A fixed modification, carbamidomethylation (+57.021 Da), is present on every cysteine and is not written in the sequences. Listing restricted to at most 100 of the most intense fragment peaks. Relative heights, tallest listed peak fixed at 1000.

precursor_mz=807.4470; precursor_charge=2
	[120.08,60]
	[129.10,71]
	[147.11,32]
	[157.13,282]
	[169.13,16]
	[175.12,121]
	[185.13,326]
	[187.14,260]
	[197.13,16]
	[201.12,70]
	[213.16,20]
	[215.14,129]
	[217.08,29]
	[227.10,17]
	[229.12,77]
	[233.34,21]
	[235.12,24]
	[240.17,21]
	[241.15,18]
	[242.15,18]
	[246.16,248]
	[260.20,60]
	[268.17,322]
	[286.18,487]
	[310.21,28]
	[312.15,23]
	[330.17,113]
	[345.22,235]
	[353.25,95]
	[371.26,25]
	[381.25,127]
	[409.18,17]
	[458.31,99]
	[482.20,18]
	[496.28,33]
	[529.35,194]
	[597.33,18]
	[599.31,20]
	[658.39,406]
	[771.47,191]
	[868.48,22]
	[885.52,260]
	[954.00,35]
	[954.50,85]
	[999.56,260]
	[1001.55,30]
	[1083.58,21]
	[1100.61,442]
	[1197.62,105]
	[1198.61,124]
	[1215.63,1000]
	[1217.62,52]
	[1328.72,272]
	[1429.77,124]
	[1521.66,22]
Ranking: {"ALTIDTNNIEALVAR": 0.99}
Modifications: none
Elemental formula: C69H120N20O24
Calculated mass: 1612.8784 Da
Precursor error: +0.6 ppm
Share of listed intensity explained: 89%
Backbone bonds with an ion: 13 of 14
Protein match: Tetratricopeptide repeat protein 14 (NEZAVI_LOCUS100, A0A9P0GYU4)
Observed mass: 1612.879 Da
Stretches of unproven order: A1-L2
Peak annotations: 157.13 -> a2, 175.12 -> y1, 185.13 -> b2, 187.14 -> LT-CO internal, 197.13 -> LT-H2O internal, 201.12 -> ID-CO internal, 213.16 -> LV internal, 215.14 -> LT internal, 217.08 -> DT internal, 229.12 -> ID internal, 246.16 -> y2, 268.17 -> b3-H2O, 286.18 -> b3, 312.15 -> TID-H2O internal, 330.17 -> TID internal, 345.22 -> y3, 381.25 -> b4-H2O, 458.31 -> y4, 496.28 -> b5-H2O, 529.35 -> y5, 597.33 -> b6-H2O, 599.31 -> y11-H2O 2+, 658.39 -> y6, 771.47 -> y7, 868.48 -> y8-NH3, 885.52 -> y8, 999.56 -> y9, 1083.58 -> y10-NH3, 1100.61 -> y10, 1197.62 -> y11-H2O, 1198.61 -> y11-NH3, 1215.63 -> y11, 1328.72 -> y12, 1429.77 -> y13

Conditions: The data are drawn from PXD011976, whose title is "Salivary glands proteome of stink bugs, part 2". Taxonomy: Nezara viridula. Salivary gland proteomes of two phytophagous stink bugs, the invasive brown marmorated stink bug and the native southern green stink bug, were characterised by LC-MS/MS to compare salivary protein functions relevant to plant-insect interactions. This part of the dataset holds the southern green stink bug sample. Sample details: material: salivary glands; sex and stage: mature female; extract: soluble protein extract, trypsin digest. Digestion enzyme: trypsin. Mass spectrometer used: Q Exactive Plus.